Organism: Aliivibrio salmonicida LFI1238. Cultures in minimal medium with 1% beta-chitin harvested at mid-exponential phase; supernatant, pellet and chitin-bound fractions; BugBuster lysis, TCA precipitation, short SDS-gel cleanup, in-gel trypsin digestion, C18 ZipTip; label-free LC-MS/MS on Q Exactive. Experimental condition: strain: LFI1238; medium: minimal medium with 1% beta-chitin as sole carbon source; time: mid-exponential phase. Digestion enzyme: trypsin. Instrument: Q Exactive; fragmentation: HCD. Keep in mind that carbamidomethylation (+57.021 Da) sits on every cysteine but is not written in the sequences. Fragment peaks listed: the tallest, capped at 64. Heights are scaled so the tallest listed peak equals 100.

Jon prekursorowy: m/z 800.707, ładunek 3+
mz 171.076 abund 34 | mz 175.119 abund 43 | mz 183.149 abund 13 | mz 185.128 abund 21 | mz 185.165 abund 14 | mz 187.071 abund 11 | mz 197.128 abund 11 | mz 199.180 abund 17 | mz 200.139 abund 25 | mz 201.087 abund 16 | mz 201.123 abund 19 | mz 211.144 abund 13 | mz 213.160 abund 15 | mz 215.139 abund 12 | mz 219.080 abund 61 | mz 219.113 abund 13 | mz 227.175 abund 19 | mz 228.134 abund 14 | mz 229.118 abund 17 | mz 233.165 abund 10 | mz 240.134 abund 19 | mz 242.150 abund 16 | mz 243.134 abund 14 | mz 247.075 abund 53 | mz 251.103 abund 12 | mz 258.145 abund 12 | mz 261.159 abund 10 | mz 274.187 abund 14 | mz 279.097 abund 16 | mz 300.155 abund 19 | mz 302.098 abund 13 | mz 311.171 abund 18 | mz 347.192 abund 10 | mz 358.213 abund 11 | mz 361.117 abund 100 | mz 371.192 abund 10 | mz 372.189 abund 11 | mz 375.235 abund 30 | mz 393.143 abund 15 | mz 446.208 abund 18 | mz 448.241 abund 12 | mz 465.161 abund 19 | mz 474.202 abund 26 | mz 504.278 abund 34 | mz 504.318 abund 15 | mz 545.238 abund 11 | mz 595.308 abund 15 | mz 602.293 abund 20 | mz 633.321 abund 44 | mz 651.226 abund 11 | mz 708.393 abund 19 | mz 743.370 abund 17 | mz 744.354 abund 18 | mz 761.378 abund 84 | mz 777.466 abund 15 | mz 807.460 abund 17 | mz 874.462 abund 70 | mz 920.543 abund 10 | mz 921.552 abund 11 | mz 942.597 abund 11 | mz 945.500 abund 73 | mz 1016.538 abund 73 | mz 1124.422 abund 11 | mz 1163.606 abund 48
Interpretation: DMNIADYDADLFAAIQEETVR (0.99)
Mods: none
Calculated monoisotopic mass: 2399.0951 Da
Matched intensity: 72%
Bonds covered: 15 of 20
Protein's organism: Aliivibrio salmonicida
Measured neutral mass: 2399.099 Da
Residues whose order the peaks leave open: D1-M2, D6-D10
Peak annotations: b3+ at 361.117, y6+ at 761.378, y8+ at 945.500, y9+ at 1016.538, y7+ at 874.462, a2+ at 219.080, b2+ at 247.075, y10+ at 1163.606, y5+ at 633.321, y1+ at 175.119, y4+ at 504.278, y3+ at 375.235, b4+ at 474.202, internal-NI-CO at 200.139, internal-IA at 185.128, internal-IAD at 300.155, internal-ADYD at 465.161, internal-TV at 201.123, a4+ at 446.208, y6-NH3+ at 744.354, y6-H2O+ at 743.370, internal-DL at 229.118, internal-DY at 279.097, internal-IQ at 242.150, internal-NI at 228.134, y2+ at 274.187, internal-DAD at 302.098, internal-FA at 219.113, internal-DY-CO at 251.103, b5+ at 545.238, internal-AD at 187.071, y6-H2O++ at 372.189, b10+ at 1124.422, internal-IQE at 371.192, internal-LF-CO at 233.165, internal-LF at 261.159